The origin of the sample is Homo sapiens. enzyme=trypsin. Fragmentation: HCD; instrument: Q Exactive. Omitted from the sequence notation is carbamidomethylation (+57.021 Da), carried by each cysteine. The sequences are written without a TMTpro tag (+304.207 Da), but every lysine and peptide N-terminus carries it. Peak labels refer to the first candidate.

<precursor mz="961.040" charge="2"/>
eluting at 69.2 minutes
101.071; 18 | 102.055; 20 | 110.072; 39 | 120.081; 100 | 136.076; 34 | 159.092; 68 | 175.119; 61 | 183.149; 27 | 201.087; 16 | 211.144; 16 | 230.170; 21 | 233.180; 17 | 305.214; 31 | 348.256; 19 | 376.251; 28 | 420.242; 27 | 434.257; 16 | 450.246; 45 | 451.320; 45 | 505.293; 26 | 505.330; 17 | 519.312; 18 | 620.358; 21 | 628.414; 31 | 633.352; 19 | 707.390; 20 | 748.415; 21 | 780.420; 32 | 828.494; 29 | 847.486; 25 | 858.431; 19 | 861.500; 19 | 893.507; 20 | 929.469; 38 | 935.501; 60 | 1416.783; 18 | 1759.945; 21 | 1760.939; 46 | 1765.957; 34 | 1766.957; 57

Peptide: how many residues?
Peptide length = 15 residues.

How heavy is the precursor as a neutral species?
1920.065 Da, the result of (m/z minus 1.00728) times 2.

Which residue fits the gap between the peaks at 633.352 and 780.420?
The spacing of 147.068 matches phenylalanine (F), whose residue mass is 147.068.

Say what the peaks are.
175.119: y1 +R, 628.414: y5, 828.494: y7 +AE, 1416.783: y13, 376.251: b1 +A, 505.293: b2 +E, 633.352: b4 +AG, 780.420: b5 +F, 893.507: b6 +L, 348.256: a1, 102.055: immonium E, 120.081: immonium F, 305.214: tag ion

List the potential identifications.
AEAGFLAEAELLNLR, probability 99%

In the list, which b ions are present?
b1, b2, b4, b5 and b6.

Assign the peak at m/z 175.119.
The ion y1 gives the peak at m/z 175.119; it corresponds to the last residue (R), charge 1+.

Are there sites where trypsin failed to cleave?
Zero.

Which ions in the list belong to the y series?
y1, y5, y7 and y13.